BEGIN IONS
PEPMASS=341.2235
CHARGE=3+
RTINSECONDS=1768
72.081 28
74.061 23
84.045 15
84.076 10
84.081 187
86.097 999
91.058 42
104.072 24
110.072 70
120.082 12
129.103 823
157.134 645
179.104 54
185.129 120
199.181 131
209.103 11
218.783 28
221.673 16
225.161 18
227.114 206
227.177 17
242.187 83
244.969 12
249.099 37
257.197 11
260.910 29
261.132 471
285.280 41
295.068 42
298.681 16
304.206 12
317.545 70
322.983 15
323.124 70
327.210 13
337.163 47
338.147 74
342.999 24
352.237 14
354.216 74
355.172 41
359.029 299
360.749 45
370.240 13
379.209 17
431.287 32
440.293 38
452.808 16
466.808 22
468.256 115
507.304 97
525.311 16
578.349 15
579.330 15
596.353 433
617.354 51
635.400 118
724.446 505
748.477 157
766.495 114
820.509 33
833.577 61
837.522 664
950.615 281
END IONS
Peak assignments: y2 227.114, y3 355.172, y4 468.256, y5 596.353, y5 2+ 298.681, y6 724.446, y7 837.522, y8 950.615, y8 3+ 317.545, b2 185.129, b8 2+ 466.808, y2-H2O 209.103, y3-H2O 337.163, y3-NH3 338.147, y5-NH3 579.330, y6-NH3 2+ 354.216, y7-NH3 820.509, a2 157.134, internal LL-CO 199.181, internal LL 227.177, internal LK 242.187, internal KK 257.197, internal LQH 379.209, internal KLQH 507.304, immonium Q-NH3 84.045, immonium K-NH3 84.081, immonium L/I 86.097, immonium H 110.072
Proposed sequence: ALLKKLQHA (0.99)
Mods: none; Theoretical neutral mass: 1020.6444 Da; Share of listed intensity explained: 64%; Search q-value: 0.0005; Organism: Homo sapiens; Observed mass: 1020.649 Da

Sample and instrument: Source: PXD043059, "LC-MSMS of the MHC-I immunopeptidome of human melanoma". The sample material stems from Homo sapiens. Conditions of this sample: extract: MHC class I immunoprecipitated peptides. Keep in mind that nobody digested this sample with a protease before measuring it. MS used: orbitrap.